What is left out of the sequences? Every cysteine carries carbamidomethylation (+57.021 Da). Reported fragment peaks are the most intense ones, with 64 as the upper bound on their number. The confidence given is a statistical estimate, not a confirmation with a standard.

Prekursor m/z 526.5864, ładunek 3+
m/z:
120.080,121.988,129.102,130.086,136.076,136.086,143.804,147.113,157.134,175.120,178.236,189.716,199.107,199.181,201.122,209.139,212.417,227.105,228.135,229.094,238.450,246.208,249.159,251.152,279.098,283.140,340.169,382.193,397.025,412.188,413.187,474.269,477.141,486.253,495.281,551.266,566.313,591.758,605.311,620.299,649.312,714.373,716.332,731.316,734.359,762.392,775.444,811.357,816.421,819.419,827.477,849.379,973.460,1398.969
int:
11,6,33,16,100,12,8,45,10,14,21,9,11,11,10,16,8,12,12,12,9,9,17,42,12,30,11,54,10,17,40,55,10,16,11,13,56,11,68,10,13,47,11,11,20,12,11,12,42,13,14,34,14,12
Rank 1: MLHLAYDEMNNVK
Conf.: confident, 99%
Share of listed intensity explained: 51% | From protein: Lipid droplet-associated hydrolase (LOC113501875, A0A7E5WE82) | Taxon: Trichoplusia ni | Observed mass: 1576.737 Da | Order not shown by the fragments: M1-H3, N10-V12
Peak labels: y1-H2O (129.102), y1-NH3 (130.086), immonium Y (136.076), y1 (147.113), internal NN (229.094), internal LH (251.152), internal YD (279.098), b3 (382.193), y4 (474.269), b4 (495.281), b5 (566.313), y5 (605.311), b12++ (716.332), y6 (734.359), y7 (849.379), b8 (973.460)

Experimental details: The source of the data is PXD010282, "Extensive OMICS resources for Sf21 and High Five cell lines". Species in the dataset: Spodoptera frugiperda and Trichoplusia ni. Recorded for this sample: strain: High Five; material: cells; extract: tryptic peptides, high pH reversed-phase prefractionated; method: MaxQuant Andromeda peak list, HCD FTMS. Proteins were cut into peptides with trypsin. Peaks come from MaxQuant's processed lists, in which most multiply charged fragments are given as 1+.